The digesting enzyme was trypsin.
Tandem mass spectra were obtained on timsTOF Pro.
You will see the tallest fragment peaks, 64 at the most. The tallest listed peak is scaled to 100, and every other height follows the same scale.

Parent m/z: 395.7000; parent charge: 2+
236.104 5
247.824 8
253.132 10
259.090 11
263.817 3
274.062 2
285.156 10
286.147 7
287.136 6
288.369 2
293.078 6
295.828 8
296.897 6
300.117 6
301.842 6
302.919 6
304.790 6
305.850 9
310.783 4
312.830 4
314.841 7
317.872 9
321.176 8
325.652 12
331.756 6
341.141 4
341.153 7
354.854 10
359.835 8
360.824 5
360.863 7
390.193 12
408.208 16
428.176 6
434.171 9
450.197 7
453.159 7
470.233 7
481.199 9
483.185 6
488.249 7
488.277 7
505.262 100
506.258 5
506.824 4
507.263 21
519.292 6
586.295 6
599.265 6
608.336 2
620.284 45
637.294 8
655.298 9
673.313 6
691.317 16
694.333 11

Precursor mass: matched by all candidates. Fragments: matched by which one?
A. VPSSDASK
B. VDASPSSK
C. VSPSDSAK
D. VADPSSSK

VADPSSSK, listed as D.

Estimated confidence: 0.99
Labelled peaks: y3 (321.176), y4 (408.208), y5 (505.262), y5^2 (253.132), y6 (620.284), y7 (691.317), b5 (470.233), y4-H2O (390.193), y7-H2O (673.313), internal-DPS (300.117)